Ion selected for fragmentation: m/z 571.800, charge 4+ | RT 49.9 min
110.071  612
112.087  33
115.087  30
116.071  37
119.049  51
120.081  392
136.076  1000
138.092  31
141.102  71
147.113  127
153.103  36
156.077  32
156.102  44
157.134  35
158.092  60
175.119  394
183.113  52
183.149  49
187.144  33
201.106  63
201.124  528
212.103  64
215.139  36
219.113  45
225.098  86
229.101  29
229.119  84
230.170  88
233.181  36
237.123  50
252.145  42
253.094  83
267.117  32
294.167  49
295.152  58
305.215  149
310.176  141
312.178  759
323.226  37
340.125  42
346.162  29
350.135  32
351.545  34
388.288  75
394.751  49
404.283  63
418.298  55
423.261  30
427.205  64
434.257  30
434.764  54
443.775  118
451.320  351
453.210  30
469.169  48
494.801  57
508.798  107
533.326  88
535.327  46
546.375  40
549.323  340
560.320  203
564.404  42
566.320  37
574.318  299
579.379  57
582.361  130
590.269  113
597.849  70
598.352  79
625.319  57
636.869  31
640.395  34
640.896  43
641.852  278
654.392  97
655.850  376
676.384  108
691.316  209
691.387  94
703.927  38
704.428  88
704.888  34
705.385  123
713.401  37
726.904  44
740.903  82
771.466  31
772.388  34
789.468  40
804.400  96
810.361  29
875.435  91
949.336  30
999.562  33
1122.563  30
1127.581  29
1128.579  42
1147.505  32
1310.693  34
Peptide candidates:
* [TMTpro]-VEVRPMMYVALTYDHR | 0.99
Explained intensity: 56%
Bond coverage: 13 of 15
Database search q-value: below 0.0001
From protein: Dihydrolipoyllysine-residue succinyltransferase component of 2-oxoglutarate dehydrogenase complex, mitochondrial (DLST, P36957)
Residues: 410-425
Taxon: Homo sapiens
Peak labels:
110.071,imm. H
112.087,imm. R-17
136.076,imm. Y
158.092,y1-17
175.119,y1
187.144,int(LT-28)
201.106,int(PM-28)
201.124,int(EV-28)
215.139,int(LT)
225.098,int(DH-28)
229.101,int(PM)
229.119,int(EV)
253.094,int(DH)
294.167,y2-18
295.152,y2-17
305.215,whole tag
312.178,y2
346.162,y5^2
394.751,b4^2
404.283,b1
427.205,y3
434.764,b5-17^2
508.798,b6^2
533.326,b2
574.318,b7^2
590.269,y4
655.850,b8^2
691.316,y5
705.385,b9^2
740.903,b10^2
771.466,b4-17
804.400,y6
875.435,y7
999.562,b6-17
1310.693,b8

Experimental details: The sample was prepared from Homo sapiens. Sample conditions: strain: LNCaP; material: nuclear lysate. Peptides were produced with trypsin as the protease. Fragment spectra were generated by HCD and measured on Orbitrap Exploris 480.